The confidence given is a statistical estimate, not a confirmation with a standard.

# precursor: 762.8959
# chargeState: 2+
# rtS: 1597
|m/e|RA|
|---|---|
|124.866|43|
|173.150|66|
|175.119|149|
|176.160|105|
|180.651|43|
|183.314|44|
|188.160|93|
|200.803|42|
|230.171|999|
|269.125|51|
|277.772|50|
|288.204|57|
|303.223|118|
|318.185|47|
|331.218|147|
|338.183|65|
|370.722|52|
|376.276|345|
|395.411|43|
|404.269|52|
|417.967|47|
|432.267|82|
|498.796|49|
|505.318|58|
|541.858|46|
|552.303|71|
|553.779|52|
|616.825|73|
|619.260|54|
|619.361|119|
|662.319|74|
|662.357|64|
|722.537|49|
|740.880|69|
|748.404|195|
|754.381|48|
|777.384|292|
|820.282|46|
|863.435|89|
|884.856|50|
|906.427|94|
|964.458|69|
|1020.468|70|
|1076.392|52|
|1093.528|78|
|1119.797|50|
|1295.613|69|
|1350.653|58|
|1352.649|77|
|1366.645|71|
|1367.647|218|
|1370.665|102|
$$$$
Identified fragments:
376.276: y1 +K(+229.16)
505.318: y2 +E
619.361: y3 +N
748.404: y4 +E
863.435: y5 +D
1093.528: y7 +TE
331.218: b1 +(+229.16)-T
432.267: b2 +T
662.357: b4 +TE
777.384: b5 +D
906.427: b6 +E
1020.468: b7 +N
303.223: a1
404.269: a2
754.381: p-NH3^2
230.171: tag ion
Matches:
  (+229.16)-TTTEDENEK(+229.16) 99%
Elemental formula: C57[13C]8H107N13[15N]2O26; Share of listed intensity explained: 54%; Cleavages seen: 7 of 8; Protein match: Microtubule cross-linking factor 3 (Mtcl3, Q6NZL0); Species: Mus musculus; Observed mass: 1523.777 Da; Stretches of unproven order: T3-E4

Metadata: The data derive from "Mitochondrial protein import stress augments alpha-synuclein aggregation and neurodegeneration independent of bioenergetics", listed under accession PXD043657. Origin (species): Mus musculus. The sample: material: spinal cord, Triton X-100 insoluble fraction; extract: 0.5% Triton X-100 insoluble fraction. Enzyme used for proteolysis: trypsin. The spectra were recorded on Orbitrap Fusion Lumos.